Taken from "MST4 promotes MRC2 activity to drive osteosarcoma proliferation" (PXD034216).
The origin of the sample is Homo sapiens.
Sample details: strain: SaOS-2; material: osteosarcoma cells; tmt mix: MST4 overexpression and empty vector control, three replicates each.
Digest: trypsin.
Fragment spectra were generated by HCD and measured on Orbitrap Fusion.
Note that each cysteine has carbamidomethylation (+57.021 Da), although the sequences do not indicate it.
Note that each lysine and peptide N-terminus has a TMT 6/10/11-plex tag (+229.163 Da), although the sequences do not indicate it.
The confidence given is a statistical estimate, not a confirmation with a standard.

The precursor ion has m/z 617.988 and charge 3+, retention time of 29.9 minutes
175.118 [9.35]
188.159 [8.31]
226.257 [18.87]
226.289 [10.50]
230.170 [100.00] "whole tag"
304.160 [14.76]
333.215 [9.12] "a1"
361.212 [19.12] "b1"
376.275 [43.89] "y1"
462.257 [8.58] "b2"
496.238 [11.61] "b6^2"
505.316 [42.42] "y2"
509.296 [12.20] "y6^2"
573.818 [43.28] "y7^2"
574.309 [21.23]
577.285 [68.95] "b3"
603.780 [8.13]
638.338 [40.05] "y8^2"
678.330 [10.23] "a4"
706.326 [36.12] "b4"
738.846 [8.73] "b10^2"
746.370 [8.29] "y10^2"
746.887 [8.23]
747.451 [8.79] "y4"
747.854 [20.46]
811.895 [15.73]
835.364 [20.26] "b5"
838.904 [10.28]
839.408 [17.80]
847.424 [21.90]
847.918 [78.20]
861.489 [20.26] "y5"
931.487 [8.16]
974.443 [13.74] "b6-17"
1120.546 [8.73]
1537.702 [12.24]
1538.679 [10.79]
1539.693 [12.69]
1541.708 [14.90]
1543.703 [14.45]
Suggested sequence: MTDEERNELEK, probability 99%
PTMs: only the fixed ones | Elemental formula: C71[13C]8H132N18[15N]2O28S | Intensity explained: 60% | Bond coverage: 9 of 10 | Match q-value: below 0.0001 | Protein: Dystonin (DST, Q03001) | Residues: 1506-1516